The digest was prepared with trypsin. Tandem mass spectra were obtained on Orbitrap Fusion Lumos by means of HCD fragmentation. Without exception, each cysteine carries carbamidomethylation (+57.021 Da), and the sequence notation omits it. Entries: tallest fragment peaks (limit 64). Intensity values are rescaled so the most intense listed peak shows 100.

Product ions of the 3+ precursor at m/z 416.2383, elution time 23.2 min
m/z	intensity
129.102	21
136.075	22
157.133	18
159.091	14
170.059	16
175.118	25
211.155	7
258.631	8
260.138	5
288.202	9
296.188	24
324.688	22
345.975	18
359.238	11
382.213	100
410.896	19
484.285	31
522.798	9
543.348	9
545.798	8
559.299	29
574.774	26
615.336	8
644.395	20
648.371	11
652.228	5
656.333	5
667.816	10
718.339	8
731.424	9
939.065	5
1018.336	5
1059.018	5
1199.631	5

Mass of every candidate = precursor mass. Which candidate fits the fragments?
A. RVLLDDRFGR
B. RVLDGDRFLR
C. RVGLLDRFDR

B.

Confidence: 0.99
Fragment matches:
175.118: y1
288.202: y2
296.188: y4^2
382.213: y6^2
545.798: y9^2
484.285: b4
656.333: b6